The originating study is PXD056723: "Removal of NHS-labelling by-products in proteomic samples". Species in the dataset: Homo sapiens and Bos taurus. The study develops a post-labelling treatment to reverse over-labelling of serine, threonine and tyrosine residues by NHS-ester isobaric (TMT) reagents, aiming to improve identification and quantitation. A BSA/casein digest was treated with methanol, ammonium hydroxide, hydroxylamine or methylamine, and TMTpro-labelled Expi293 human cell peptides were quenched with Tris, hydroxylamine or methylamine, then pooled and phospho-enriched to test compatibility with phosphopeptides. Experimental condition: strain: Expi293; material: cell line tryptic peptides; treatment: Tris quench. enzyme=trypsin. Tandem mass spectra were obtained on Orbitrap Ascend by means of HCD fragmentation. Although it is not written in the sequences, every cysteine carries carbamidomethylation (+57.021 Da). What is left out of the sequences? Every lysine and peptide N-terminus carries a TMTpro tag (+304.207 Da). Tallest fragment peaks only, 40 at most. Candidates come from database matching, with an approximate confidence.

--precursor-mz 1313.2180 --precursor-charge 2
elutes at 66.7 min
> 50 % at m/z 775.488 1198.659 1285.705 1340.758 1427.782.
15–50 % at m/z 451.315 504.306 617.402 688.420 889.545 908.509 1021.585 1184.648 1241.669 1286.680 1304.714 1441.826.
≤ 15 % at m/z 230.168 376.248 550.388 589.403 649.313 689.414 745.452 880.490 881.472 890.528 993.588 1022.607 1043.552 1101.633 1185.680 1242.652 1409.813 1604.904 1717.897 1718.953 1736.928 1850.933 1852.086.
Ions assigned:
m/z 451.315: y(1) +K
m/z 550.388: y(2) +V
m/z 775.488: y(4) +PQ
m/z 889.545: y(5) +N
m/z 1101.633: y(7) +PD
m/z 1198.659: y(8) +P
m/z 1285.705: y(9) +S
m/z 1717.897: y(13)
m/z 376.248: b(1) +A
m/z 504.306: b(2) +Q
m/z 617.402: b(3) +I
m/z 688.420: b(4) +A
m/z 745.452: b(5) +G
m/z 908.509: b(6) +Y
m/z 1021.585: b(7) +L
m/z 1184.648: b(8) +Y
m/z 1241.669: b(9) +G
m/z 1340.758: b(10) +V
m/z 1427.782: b(11) +S
m/z 1736.928: b(14) +PPD
m/z 1850.933: b(15) +N
m/z 589.403: a(3)
m/z 1304.714: p-NH3++
Proposed peptides:
* AQIAGYLYGVSPPDNPQVK - almost certain, 99%
Formula: C108[13C]14H191N25[15N]4O34
Monoisotopic mass: 2624.4459 Da
Error: -9.3 ppm
Share of listed intensity explained: 82%
Cleavages seen: 16 of 18
Order not fixed by the main ion series: P13-D14, P16-Q17